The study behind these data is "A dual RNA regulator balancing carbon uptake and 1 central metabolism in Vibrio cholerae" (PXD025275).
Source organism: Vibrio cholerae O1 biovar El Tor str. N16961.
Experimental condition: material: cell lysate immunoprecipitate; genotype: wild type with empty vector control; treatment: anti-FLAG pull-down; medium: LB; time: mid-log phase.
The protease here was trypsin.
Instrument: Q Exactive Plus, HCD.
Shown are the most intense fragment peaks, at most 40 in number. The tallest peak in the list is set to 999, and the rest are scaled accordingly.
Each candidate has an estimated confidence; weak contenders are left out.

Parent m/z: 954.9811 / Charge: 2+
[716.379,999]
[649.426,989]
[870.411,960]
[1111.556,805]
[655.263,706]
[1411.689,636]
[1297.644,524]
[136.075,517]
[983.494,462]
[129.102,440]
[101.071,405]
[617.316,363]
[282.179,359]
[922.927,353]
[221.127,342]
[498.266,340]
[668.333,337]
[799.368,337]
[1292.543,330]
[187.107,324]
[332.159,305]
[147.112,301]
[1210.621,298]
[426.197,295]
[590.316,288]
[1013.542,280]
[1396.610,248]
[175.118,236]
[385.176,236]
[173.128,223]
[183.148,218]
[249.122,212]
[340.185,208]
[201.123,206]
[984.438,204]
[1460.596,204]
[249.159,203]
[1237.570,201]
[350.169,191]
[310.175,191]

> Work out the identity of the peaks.
175.118 is y(1), 668.333 is y(5), 799.368 is y(6), 870.411 is y(7), 983.494 is y(8), 1111.556 is y(9), 1210.621 is y(10), 1297.644 is y(11), 1411.689 is y(12), 385.176 is b(4), 498.266 is b(5), 101.071 is Imm-Q, 136.075 is Imm-Y

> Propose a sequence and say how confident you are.
AAQNLNSVQIAMTQTYR (prob. 0.99)

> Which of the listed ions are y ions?
y1, y5, y6, y7, y8, y9, y10, y11 and y12.

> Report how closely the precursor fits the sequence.
Calculated m/z: 954.9834; error: -2.5 ppm.

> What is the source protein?
Toxin coregulated pilin (tcpA, Q60153), residues 61 to 77.

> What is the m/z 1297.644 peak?
Peak at m/z 1297.644, assigned y(11): the last 11 residues (SVQIAMTQTYR), charge 1+.